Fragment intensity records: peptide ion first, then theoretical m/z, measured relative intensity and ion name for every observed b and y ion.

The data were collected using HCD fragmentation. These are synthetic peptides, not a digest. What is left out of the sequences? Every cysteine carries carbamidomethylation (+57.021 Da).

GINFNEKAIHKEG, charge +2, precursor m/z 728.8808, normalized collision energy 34
171.113	67	b2
285.156	95	b3
333.177	100	y3
470.236	73	y4
513.272	13	y9++
583.320	29	y5
586.807	22	y10++
626.844	40	b11++
643.828	31	y11++
654.357	33	y6
691.365	27	b12++
782.452	27	y7
874.442	29	b8
911.495	18	y8
987.526	22	b9
1025.537	35	y9
1124.585	18	b10
1172.606	18	y10
1286.649	18	y11

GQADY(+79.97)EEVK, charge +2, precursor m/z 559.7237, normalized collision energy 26
147.113	5	y1
186.087	46	b2
246.181	6	y2
257.124	8	b3
372.151	1	b4
375.224	2	y3
431.665	3	y6++
467.184	9	y7++
504.266	3	y4
531.213	2	y8++
747.296	10	y5
862.323	29	y6
933.360	100	y7

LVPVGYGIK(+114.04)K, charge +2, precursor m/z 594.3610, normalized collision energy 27
213.160	5	b2
488.285	100	y8++
537.819	1	y9++
559.356	3	y4
722.420	2	y5
779.441	17	y6
878.509	4	y7
975.562	22	y8

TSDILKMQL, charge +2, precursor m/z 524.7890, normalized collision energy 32
132.102	22	y1
189.087	65	b2
260.160	12	y2
304.114	100	b3
391.201	28	y3
417.198	24	b4
519.296	73	y4
530.282	19	b5
632.380	98	y5
745.464	28	y6
789.417	15	b7
860.491	51	y7
917.476	9	b8
947.523	17	y8

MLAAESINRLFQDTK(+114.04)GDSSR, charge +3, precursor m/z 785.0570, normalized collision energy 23
245.132	23	b2
316.169	16	b3
349.183	6	y3
387.206	7	b4
432.712	6	y7++
490.226	2	y8++
493.758	4	b9++
516.249	5	b5
521.231	11	y5
554.255	2	y9++
623.834	4	b11++
627.789	5	y10++
745.377	3	b13++
762.382	4	y12++
763.369	7	y6
795.901	4	b14++
819.403	16	y13++
864.417	3	y7
875.945	12	y14++
916.970	4	b15++
919.461	33	y15++
979.444	7	y8
983.982	40	y16++
1002.994	4	b17++
1019.501	46	y17++
1046.510	5	b18++
1055.020	100	y18++
1099.593	4	b10
1107.503	5	y9
1111.562	9	y19++
1246.661	3	b11
1374.720	2	b12

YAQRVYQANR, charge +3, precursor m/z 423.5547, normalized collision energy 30
175.119	5	y1
235.108	5	b2
260.137	2	b4++
289.162	2	y2
360.199	10	y3
453.749	6	y7++
488.258	10	y4
517.778	58	y8++
519.267	3	b4
553.297	100	y9++
618.336	4	b5
651.321	6	y5
750.389	4	y6
781.399	2	b6

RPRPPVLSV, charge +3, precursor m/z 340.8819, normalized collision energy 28
118.086	48	y1
205.118	27	y2
205.635	1	b3++
254.161	10	b2
302.688	7	b5++
352.222	90	b6++
408.764	100	b7++
410.262	4	b3
417.271	3	y4
452.280	85	b8++
703.436	9	b6
816.520	8	b7

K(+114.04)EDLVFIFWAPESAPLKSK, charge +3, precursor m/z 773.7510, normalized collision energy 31
147.113	1	y1
234.145	4	y2
362.240	3	y3
372.188	2	b2
423.721	3	b6++
478.774	51	y9++
480.263	8	b7++
487.215	1	b3
514.293	12	y10++
553.798	5	b8++
572.377	16	y5
600.299	3	b4
607.332	4	y11++
643.414	4	y6
646.837	6	b9++
680.867	3	y12++
682.356	3	b10++
699.367	11	b5
730.446	13	y7
810.943	1	y14++
846.436	27	b6
859.488	7	y8
860.477	3	y15++
956.541	100	y9
959.520	31	b7
974.533	2	y17++
1027.578	26	y10
1106.588	39	b8
1213.658	12	y11
1292.667	3	b9
1360.726	4	y12
1363.704	6	b10

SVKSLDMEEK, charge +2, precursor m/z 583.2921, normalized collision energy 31
147.113	11	y1
187.108	14	b2
276.155	19	y2
315.203	4	b3
402.235	8	b4
405.198	5	y3
490.242	83	y8++
536.238	21	y4
539.776	5	y9++
630.346	8	b6
651.265	15	y5
761.386	2	b7
764.349	20	y6
851.382	100	y7
890.429	5	b8
979.477	57	y8
1019.471	4	b9

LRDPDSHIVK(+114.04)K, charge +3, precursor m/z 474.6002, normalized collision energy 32
147.113	15	y1
369.735	16	y5++
385.219	59	b3
389.251	18	y2
411.199	46	b7++
413.251	21	y6++
467.741	20	b8++
488.319	28	y3
517.275	5	b9++
519.291	19	y8++
597.299	100	b5
601.403	32	y4
684.331	39	b6
821.390	19	b7
934.474	12	b8
1033.542	6	b9